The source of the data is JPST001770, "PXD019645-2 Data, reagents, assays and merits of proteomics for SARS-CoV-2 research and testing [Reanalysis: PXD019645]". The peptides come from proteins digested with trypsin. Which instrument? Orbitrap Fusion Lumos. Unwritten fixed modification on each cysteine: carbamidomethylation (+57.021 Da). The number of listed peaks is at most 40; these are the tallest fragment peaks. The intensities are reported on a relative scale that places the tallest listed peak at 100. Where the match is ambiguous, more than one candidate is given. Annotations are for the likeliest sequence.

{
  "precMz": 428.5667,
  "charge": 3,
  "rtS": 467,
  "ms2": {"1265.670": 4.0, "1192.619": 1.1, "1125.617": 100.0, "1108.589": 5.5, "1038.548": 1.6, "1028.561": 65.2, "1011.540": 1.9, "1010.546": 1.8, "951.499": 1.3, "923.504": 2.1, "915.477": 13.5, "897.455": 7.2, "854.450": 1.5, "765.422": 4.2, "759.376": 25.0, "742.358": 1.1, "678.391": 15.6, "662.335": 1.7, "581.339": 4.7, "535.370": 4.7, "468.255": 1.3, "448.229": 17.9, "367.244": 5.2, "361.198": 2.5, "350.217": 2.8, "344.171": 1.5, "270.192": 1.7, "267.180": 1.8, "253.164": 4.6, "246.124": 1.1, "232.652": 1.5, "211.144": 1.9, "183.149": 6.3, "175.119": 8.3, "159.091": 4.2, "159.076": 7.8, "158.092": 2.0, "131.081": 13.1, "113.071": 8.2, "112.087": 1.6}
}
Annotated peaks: {"y1": 175.12, "y2": 361.20, "y3": 448.23, "y6": 759.38, "y7": 915.48, "y8": 1028.56, "y9": 1125.62, "b2": 159.08, "y1-17": 158.09, "y2-17": 344.17, "y8-18": 1010.55, "y8-17": 1011.54, "y9-17": 1108.59, "a2": 131.08, "PL-28 internal": 183.15, "PL internal": 211.14, "LR internal": 270.19, "PLR internal": 367.24, "RPVD internal": 468.26, "PLRPVD internal": 678.39, "immonium R-17": 112.09, "immonium W": 159.09}
Best hit: GTPLRPVDSWR, probability 0.99
Chemical formula: C57H90N18O16; Calculated monoisotopic mass: 1282.6782 Da; Matched intensity: 85%; Backbone bonds with an ion: 7 of 10; Precursor neutral mass: 1282.678 Da; Order not fixed by the main ion series: G1-T2, P6-D8